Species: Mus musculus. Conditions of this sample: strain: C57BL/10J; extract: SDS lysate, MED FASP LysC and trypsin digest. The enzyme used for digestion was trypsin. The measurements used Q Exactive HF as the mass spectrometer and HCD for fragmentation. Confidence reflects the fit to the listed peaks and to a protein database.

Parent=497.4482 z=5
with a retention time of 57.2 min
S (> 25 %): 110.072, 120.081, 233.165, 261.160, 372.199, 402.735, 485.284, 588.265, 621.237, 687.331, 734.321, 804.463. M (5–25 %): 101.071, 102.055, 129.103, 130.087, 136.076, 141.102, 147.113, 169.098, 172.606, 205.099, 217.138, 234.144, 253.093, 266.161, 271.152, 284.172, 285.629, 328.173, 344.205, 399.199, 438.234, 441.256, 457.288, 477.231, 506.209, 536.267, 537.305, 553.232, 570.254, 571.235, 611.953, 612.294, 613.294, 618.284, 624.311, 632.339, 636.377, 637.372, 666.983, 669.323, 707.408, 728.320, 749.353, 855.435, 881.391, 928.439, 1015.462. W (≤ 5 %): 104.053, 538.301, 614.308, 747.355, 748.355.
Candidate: RNTLFGTFHVAHSSSLDDVDHK
Certainty: very high
Mods: none | Chemical formula: C108H163N33O35 | Mass error: +2.3 ppm | Matched intensity: 37% | Bond coverage: 10 of 21 | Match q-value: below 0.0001 | Source protein: Stromal interaction molecule 1 (Stim1, P70302) | Location: 387-408 | Organism: Mus musculus | Residues the ladder does not order: R1-N2, F5-S13, S15-L16, D18-V19
Annotated peaks: 110.072 imm(H), 120.081 imm(F), 129.103 y1-H2O, 130.087 y1-NH3, 147.113 y1, 266.161 y2-H2O, 271.152 b2, 284.172 y2, 344.205 a3, 372.199 b3, 399.199 y3, 457.288 a4, 485.284 b4, 613.294 y5, 624.311 b17 3+, 666.983 y18 3+, 728.320 y6, 928.439 y8, 1015.462 y9